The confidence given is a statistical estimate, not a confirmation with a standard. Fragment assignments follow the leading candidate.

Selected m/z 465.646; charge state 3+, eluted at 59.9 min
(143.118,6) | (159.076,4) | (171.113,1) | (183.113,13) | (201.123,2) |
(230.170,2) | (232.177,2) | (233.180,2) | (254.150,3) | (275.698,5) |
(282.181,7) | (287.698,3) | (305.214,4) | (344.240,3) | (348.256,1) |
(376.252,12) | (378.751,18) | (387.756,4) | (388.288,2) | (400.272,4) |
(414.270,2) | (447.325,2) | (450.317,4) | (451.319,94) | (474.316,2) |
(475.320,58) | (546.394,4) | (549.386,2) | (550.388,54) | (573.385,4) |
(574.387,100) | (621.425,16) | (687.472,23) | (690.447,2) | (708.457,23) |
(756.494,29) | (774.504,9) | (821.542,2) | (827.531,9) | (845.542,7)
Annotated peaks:
ion	m/z
int AV-CO	143.118
int SA	159.076
int AV	171.113
int LS-H2O	183.113
int LS	201.123
y2++	275.698
intact tag	305.214
a1	348.256
b1	376.252
a2	447.325
y1	451.319
b2	475.320
a3	546.394
y2	550.388
b3	574.387
y3	621.425
b4	687.472
y4-H2O	690.447
y4	708.457
b5-H2O	756.494
b5	774.504
y5	821.542
b6-H2O	827.531
b6	845.542
Putative IDs: {"[TMTpro]-AVVLSAVK[TMTpro]": "99%"}
Molecular formula: C52[13C]14H117N11[15N]4O16 | Cleavage: one end was not made by the enzyme

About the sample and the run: In terms of species, the sample is from Mus musculus. Conditions of this sample: extract: streptavidin-enriched biotinylated proteins; fraction: fraction 10. Protease used: trypsin. For these spectra the fragmentation method was HCD.